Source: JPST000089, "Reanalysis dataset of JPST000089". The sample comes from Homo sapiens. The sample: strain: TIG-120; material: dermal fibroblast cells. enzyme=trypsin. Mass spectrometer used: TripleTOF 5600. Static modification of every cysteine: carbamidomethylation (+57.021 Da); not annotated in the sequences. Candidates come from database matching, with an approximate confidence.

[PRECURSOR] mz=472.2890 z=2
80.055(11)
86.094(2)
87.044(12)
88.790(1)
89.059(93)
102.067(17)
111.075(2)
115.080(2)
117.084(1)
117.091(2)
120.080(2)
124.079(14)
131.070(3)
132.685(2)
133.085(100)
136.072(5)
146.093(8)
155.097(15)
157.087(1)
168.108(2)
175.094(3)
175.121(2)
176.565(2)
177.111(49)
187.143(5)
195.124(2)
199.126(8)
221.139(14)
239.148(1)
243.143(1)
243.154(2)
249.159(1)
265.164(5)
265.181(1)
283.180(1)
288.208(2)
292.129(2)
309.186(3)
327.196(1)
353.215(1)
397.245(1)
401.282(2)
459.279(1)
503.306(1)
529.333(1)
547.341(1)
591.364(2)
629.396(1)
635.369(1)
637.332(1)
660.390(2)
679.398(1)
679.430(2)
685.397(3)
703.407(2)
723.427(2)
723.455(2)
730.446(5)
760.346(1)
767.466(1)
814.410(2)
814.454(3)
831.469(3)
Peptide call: GRTVEILR
Match confidence: probable
Elemental formula: C40H74N14O12
Precursor mass error: +2.5 ppm
Matched intensity: 3%
Bond coverage: 5 of 7
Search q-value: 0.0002
From protein: Sec1 family domain-containing protein 2 (SCFD2, Q8WU76)
Organism: Homo sapiens
Neutral mass: 942.563 Da
Peaks accounted for: y6+ (730.446) | y2+ (288.208) | imm. L/I (86.094) | y3+ (401.282) | y1+ (175.121) | y5+ (629.396)